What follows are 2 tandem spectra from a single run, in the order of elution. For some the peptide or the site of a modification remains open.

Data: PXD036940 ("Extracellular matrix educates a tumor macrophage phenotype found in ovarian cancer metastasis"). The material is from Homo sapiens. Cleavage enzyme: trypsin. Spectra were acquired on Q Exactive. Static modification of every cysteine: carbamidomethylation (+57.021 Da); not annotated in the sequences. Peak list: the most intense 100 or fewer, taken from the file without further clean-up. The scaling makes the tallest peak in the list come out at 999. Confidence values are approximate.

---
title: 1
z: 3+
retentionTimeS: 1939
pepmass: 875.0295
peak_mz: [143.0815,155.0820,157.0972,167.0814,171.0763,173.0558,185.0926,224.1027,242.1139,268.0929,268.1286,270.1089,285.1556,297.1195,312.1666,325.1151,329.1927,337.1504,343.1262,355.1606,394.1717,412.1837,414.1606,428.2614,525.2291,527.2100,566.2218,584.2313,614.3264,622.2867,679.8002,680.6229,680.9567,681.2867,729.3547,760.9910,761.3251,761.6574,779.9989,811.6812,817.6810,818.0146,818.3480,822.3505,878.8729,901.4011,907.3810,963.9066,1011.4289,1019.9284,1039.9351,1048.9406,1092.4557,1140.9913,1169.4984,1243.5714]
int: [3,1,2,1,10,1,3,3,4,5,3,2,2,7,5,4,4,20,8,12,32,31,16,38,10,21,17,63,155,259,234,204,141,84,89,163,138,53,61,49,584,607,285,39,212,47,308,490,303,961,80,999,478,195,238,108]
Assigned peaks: 143.0815 -> int P(+15.99)G-CO; 155.0820 -> int GP; 157.0972 -> int VG; 167.0814 -> int PS-H2O; 171.0763 -> int P(+15.99)G; 173.0558 -> b2; 185.0926 -> int PS; 224.1027 -> int GPS-H2O; 242.1139 -> int GPS; 268.0929 -> b3-H2O; 268.1286 -> int P(+15.99)GP; 312.1666 -> y3-NH3; 325.1151 -> b4-H2O; 329.1927 -> y3; 343.1262 -> b4; 355.1606 -> int P(+15.99)GPS; 412.1837 -> int P(+15.99)GPSG; 428.2614 -> y4; 525.2291 -> int P(+15.99)GPSGP(+15.99); 527.2100 -> b6; 566.2218 -> b7-H2O; 584.2313 -> b7; 614.3264 -> y6; 622.2867 -> y12++; 679.8002 -> y13++; 729.3547 -> y7; 779.9989 -> y24+++; 817.6810 -> y25+++; 818.0146 -> y25+++ iso1; 818.3480 -> y25+++ iso2; 822.3505 -> y16++; 878.8729 -> y17++; 901.4011 -> y9; 907.3810 -> y18++; 963.9066 -> y19++; 1011.4289 -> y20-H2O++; 1039.9351 -> y21-H2O++; 1048.9406 -> y21++; 1092.4557 -> y22++; 1140.9913 -> y23++; 1169.4984 -> y24++; 1243.5714 -> y12
Putative peptide: GDP(+15.99)GPSGP(+15.99)P(+15.99)GP(+15.99)P(+15.99)GDDGERGDDGEVGPR
Estimated probability: 70%
Next best: none close

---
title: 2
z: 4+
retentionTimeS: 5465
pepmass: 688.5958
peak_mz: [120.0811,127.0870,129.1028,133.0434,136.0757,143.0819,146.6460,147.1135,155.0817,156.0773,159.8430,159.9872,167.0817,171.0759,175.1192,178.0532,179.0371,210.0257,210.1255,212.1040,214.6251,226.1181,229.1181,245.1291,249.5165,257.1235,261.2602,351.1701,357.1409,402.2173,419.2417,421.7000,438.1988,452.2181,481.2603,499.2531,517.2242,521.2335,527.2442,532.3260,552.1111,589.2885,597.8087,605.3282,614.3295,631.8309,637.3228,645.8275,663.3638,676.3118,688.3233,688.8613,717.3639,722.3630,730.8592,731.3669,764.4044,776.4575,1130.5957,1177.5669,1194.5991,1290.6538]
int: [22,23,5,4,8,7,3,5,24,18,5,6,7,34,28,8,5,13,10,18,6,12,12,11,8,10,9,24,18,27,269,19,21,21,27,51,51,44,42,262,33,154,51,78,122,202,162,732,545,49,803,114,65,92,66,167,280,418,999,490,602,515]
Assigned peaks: 120.0811 -> imm. F; 127.0870 -> a2; 143.0819 -> int P(+15.99)G-CO; 155.0817 -> b2; 171.0759 -> int P(+15.99)G; 175.1192 -> y1; 210.1255 -> y3++; 245.1291 -> int PF; 357.1409 -> int P(+15.99)GAD; 402.2173 -> y3-NH3; 419.2417 -> y3; 438.1988 -> int P(+15.99)GPP(+15.99)G; 481.2603 -> b5; 527.2442 -> int P(+15.99)GADGL; 532.3260 -> y4; 589.2885 -> b13++; 597.8087 -> y10++; 637.3228 -> b14-NH3++; 645.8275 -> b14++; 663.3638 -> y5; 722.3630 -> y13-H2O++; 730.8592 -> b16++; 731.3669 -> y13++; 764.4044 -> b8; 776.4575 -> y6; 1177.5669 -> b13; 1194.5991 -> y10; 1290.6538 -> b14
Putative peptide: GPP(+15.99)GRP(+15.99)GLP(+15.99)GADGLP(+15.99)GPP(+15.99)GTM(+15.99)LMLPFR
Estimated probability: 35%
Next best: none close